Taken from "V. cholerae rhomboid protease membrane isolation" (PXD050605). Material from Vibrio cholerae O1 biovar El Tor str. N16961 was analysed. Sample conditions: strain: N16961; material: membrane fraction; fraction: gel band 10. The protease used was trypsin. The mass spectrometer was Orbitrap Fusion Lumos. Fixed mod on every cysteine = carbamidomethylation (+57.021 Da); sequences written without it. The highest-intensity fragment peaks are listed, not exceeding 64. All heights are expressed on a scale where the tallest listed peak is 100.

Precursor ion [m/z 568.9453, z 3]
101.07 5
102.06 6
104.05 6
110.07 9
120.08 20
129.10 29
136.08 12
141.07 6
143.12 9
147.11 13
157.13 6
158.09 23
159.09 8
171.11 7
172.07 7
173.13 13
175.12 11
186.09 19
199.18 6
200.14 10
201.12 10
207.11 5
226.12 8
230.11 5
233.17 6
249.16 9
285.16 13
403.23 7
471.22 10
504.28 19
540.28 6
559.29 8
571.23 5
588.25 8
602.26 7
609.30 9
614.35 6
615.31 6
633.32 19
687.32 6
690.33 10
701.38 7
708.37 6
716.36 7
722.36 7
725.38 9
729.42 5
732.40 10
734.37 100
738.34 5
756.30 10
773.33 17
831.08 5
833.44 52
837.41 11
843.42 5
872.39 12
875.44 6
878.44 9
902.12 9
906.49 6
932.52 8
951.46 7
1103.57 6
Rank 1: NAVDAMGNVVTETNAAK (near certain, 99%)
Modifications: none | Monoisotopic mass: 1703.8148 Da | Precursor error: -0.5 ppm | Bonds covered: 11 of 16 | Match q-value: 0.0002 | Protein match: Outer membrane protein U (ompU, P0C6Q6) | Position in protein: 181-197 | Protein's organism: Vibrio cholerae | Residues the ladder does not order: N1-A2, D4-A5, G7-N8, N14-A16
Annotated peaks: 734.37 = y_7 | 833.44 = y_8 | 129.10 = y_1-H2O | 158.09 = a_2 | 633.32 = y_6 | 186.09 = b_2 | 504.28 = y_5 | 773.33 = b_8 | 147.11 = y_1 | 285.16 = b_3 | 872.39 = b_9 | 471.22 = b_5 | 200.14 = y_2-H2O | 201.12 = y_2-NH3 | 756.30 = b_8-NH3 | 143.12 = internal AV-CO | 609.30 = y_12-NH3++ | 602.26 = b_6 | 403.23 = y_4 | 716.36 = y_7-H2O | 171.11 = internal AV | 172.07 = internal GN | 104.05 = Imm-M | 615.31 = y_6-H2O | 1103.57 = y_11 | 102.06 = Imm-E